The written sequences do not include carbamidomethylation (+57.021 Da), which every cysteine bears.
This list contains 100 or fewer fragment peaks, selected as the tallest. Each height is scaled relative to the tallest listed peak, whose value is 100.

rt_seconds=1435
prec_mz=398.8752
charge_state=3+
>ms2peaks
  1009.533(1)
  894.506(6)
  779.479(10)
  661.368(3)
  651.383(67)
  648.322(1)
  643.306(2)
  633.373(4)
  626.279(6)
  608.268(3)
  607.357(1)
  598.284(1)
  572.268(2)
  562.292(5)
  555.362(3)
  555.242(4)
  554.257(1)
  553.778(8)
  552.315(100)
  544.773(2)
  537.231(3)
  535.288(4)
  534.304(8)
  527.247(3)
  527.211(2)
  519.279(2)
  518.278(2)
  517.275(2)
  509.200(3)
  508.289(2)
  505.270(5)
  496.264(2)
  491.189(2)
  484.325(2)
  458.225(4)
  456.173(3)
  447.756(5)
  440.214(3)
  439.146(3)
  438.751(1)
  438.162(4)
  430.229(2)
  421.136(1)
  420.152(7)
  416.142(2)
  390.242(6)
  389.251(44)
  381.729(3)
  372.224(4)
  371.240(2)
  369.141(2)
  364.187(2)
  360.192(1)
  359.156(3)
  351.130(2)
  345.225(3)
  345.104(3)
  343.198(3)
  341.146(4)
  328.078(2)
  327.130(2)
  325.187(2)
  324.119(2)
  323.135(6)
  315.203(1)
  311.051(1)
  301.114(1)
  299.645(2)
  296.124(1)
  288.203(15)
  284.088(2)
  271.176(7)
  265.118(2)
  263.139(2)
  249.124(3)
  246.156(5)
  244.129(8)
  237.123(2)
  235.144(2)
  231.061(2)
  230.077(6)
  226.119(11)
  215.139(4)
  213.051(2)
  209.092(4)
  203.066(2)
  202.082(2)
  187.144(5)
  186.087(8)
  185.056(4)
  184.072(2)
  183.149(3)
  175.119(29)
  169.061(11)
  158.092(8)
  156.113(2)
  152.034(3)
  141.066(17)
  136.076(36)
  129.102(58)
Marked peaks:
  552.32 y4
  651.38 y5
  389.25 y3
  136.08 Y immonium
  175.12 y1
  288.20 y2
  169.06 b2-17
  779.48 y6
  186.09 b2
  158.09 a2
  534.30 y4-18
  244.13 int(DK)
  553.78 y9-17^2+
  271.18 y2-17
  626.28 b6-17
  230.08 int(ND)
  894.51 y7
  390.24 y6^2+
  447.76 y7^2+
  562.29 y9^2+
  505.27 y8^2+
  187.14 int(TL-28)
  458.23 int(DDKV)
  372.22 y3-17
  535.29 y4-17
  633.37 y5-18
  215.14 int(TL)
  343.20 int(DKV)
  345.10 int(NDD)
  359.16 int(DDK)
  381.73 y6-17^2+
  527.21 b5-17
  643.31 b6
  202.08 int(ND-28)
  364.19 int(VYT)
  284.09 b3-17
  496.26 y8-18^2+
  371.24 y3-18
  265.12 int(YT)
  416.14 b4
  231.06 int(DD)
  237.12 int(YT-28)
  263.14 int(VY)
  235.14 int(VY-28)
  203.07 int(DD-28)
  438.75 y7-18^2+
  1009.53 y8
  301.11 b3
Match: ANDDKVYTLR
Estimated probability: 99%
Formula: C51H83N15O18
Precursor error: -0.2 ppm
Intensity explained: 69%
Bonds covered: 9 of 9
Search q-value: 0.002
From protein: Periplasmic monocarboxylate binding protein of TRAP transport system (SMUL_1915, A0AA86E018)
Location: 21-30
Organism: Sulfurospirillum multivorans
Specificity: one end was not made by the enzyme
Stretches of unproven order: none

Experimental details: Species in the dataset: Sulfurospirillum multivorans and Sulfurospirillum cavolei NBRC 109482. Experimental condition: material: cells; extract: crude extract, short SDS gel cleanup. Digestion: trypsin. Mass spectrometer Orbitrap Fusion, fragmentation HCD.